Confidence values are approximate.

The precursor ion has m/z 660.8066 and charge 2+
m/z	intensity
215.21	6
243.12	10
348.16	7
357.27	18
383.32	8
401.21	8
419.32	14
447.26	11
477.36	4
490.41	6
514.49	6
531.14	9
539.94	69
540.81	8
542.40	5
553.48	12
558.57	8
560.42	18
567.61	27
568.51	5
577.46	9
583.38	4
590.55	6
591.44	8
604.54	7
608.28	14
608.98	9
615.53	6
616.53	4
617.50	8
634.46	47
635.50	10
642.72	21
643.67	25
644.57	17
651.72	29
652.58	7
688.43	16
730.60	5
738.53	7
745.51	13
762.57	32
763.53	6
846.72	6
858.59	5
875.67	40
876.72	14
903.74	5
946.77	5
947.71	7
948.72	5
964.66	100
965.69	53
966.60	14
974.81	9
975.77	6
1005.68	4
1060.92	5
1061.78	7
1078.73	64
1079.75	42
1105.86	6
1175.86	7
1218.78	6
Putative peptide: LENPEFNDTNK [0.99]
Monoisotopic mass: 1319.5994 Da; Precursor error: -0.5 ppm
Labelled peaks: y8+ at 964.66; y9++ at 539.94; y9+ at 1078.73; y8+ isotope at 965.69; y9+ isotope at 1079.75; precursor-H2O++ at 651.72; b3+ at 357.27; b2+ at 243.12; y5+ at 591.44; y10++ at 604.54; y6+ at 738.53; a2+ at 215.21; b6+ at 730.60; b5+ at 583.38; y4+ at 477.36

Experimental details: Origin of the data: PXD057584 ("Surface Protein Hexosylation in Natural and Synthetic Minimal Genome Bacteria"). Species listed for the study: Mycoplasmoides genitalium G37 and Mycoplasma mycoides subsp. capri str. GM12. Experimental condition: strain: JCVI-Syn3A; material: membrane-enriched cell fraction; genotype: synthetic minimal genome; medium: SP4 medium with 3 mg/mL maltose; time: stationary phase; extract: trypsin/Lys-C digest, C18 cleanup. The proteins were cleaved with trypsin. Spectra from LTQ Orbitrap Velos Pro. Expect fragment mass errors of up to 0.5 m/z.